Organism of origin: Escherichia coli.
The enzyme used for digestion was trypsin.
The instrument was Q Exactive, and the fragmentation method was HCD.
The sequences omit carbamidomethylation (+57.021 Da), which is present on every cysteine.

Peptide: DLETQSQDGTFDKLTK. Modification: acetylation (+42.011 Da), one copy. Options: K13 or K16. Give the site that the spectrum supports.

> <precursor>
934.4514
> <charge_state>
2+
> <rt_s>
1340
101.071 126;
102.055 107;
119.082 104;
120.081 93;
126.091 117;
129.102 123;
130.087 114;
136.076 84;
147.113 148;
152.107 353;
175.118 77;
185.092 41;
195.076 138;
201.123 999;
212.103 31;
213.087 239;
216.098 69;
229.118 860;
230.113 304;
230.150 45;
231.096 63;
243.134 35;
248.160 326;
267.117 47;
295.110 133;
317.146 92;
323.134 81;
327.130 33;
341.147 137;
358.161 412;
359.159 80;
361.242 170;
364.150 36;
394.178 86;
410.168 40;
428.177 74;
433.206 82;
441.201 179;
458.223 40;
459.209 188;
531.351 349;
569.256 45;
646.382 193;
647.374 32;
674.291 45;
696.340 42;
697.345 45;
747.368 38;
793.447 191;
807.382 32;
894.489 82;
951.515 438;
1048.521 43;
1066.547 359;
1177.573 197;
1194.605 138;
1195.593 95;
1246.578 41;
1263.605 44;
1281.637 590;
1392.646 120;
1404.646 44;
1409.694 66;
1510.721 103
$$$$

The position is K13, as in DLETQSQDGTFDK(ac)LTK. For y1 at 147.113, y2 at 248.160 and y3 at 361.242, K13 gives a match and placement on K16 gives none.

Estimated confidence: 0.90
Ion assignments:
* 101.071 = immonium Q
* 102.055 = immonium E
* 120.081 = immonium F
* 126.091 = immonium K(ac)-17
* 129.102 = y1-18
* 130.087 = y1-17
* 147.113 = y1
* 201.123 = a2
* 212.103 = TQ-18 internal
* 213.087 = ET-18 internal
* 216.098 = QS internal
* 229.118 = b2
* 230.113 = TQ internal
* 230.150 = y2-18
* 231.096 = ET internal
* 243.134 = LE internal
* 248.160 = y2
* 317.146 = TQS internal
* 341.147 = ETQ-18 internal
* 358.161 = b3
* 359.159 = ETQ internal
* 361.242 = y3
* 364.150 = TFD internal
* 433.206 = FDK(ac) internal
* 441.201 = b4-18
* 459.209 = b4
* 531.351 = y4
* 569.256 = b5-18
* 646.382 = y5
* 674.291 = b6
* 696.340 = y12-18^2+
* 747.368 = y13-17^2+
* 793.447 = y6
* 894.489 = y7
* 951.515 = y8
* 1048.521 = y9-18
* 1066.547 = y9
* 1177.573 = y10-17
* 1194.605 = y10
* 1263.605 = y11-18
* 1281.637 = y11
* 1392.646 = y12-17
* 1409.694 = y12
* 1510.721 = y13